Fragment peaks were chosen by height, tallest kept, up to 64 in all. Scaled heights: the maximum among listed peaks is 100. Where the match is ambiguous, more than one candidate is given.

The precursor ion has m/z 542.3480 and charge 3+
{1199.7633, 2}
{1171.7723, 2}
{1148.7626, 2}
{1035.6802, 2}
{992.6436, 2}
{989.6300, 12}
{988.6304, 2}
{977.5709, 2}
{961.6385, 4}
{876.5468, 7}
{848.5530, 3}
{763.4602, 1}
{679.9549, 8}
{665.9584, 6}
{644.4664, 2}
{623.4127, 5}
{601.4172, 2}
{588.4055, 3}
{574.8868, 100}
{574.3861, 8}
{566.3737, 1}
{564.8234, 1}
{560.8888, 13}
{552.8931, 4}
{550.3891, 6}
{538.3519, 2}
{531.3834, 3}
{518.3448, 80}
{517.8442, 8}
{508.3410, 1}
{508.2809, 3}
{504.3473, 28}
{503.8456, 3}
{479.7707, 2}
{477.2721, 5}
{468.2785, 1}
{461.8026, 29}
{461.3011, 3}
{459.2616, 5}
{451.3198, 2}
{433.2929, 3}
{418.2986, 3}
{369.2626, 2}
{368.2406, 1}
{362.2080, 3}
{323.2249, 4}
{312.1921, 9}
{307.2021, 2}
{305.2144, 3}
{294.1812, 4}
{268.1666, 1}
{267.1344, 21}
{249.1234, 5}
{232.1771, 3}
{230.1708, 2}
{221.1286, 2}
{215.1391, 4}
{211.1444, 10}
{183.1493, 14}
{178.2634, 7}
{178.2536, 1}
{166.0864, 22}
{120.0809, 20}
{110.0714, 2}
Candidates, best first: {"[+304.2071]-K[+304.2071]QGLLPLTF": "99%"}
Calculated monoisotopic mass: 1624.0209 Da
Error: +0.8 ppm
Bond coverage: 8 of 8
From protein: Aconitate hydratase, mitochondrial (Aco2, Q99KI0)
Position in protein: 701-709
Precursor neutral mass: 1624.022 Da
Termini: one end was not made by the enzyme
Order not fixed by the main ion series: none
Fragment assignments: 574.8868 (b5++), 518.3448 (b4++), 461.8026 (b3++), 166.0864 (y1), 267.1344 (y2), 120.0809 (imm(F)), 183.1493 (int(LP-CO)), 211.1444 (int(LP)), 312.1921 (int(PLT)), 679.9549 (b7++), 623.4127 (b6++), 459.2616 (y4-H2O), 249.1234 (y2-H2O), 477.2721 (y4), 294.1812 (int(PLT-H2O)), 215.1391 (int(LT)), 848.5530 (b2-NH3), 305.2144 (intact tag), 433.2929 (b2++), 362.2080 (y3-H2O), 369.2626 (b1++), 1035.6802 (b4), 1148.7626 (b5), 566.3737 (b5-NH3++)

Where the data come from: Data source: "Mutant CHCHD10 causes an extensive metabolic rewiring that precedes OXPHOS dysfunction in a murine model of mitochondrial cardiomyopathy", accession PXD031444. Taxon: Mus musculus. The sample: material: heart. Protein digestion was performed with trypsin. Which instrument and fragmentation? Orbitrap Fusion Lumos and HCD.